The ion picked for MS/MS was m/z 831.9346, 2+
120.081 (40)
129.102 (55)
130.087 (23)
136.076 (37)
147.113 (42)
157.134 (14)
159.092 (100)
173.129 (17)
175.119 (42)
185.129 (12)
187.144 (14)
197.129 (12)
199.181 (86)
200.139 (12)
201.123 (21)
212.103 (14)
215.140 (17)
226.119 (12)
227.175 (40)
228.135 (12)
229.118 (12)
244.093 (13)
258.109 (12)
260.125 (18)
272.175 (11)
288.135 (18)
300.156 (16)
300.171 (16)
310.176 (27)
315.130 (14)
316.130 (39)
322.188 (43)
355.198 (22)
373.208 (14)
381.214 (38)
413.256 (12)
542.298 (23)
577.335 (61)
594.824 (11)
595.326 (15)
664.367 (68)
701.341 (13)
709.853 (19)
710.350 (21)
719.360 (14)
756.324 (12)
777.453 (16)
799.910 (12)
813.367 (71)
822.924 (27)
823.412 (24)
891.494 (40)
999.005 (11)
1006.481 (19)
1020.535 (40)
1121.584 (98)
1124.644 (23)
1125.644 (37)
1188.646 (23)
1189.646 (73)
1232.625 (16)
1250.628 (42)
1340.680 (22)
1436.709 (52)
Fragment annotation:
- y1, 147.113
- y2, 310.176
- y3, 381.214
- y5, 577.335
- y6, 664.367
- y7, 777.453
- y8, 891.494
- y9, 1020.535
- y10, 1121.584
- y11, 1250.628
- y12, 1436.709
- b2, 227.175
- b3, 413.256
- b4, 542.298
- y1-H2O, 129.102
- y1-NH3, 130.087
- y11-H2O, 1232.625
- y12-H2O++, 709.853
- y12-NH3++, 710.350
- a2, 199.181
- IS-CO internal, 173.129
- PV internal, 197.129
- NI-CO internal, 200.139
- IS internal, 201.123
- NI internal, 228.135
- EN internal, 244.093
- IW-CO internal, 272.175
- WE-CO internal, 288.135
- IW internal, 300.171
- WE internal, 316.130
- SPVA internal, 355.198
- imm Y, 136.076
- imm W, 159.092
Likeliest peptide: IIWETENISPVAYK - fairly confident, 90%
Monoisotopic mass: 1661.8665 Da
Matched intensity: 62%
Bond coverage: 11 of 13
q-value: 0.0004
Taxon: Drosophila melanogaster
Order not fixed by the main ion series: P10-V11

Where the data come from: Sample: Drosophila melanogaster. Conditions of this sample: strain: S2R+; material: cells; genotype: control knockdown (lacZ dsRNA). Digestion was done with trypsin. Peptides were fragmented with HCD and the spectra were recorded on Q Exactive Plus.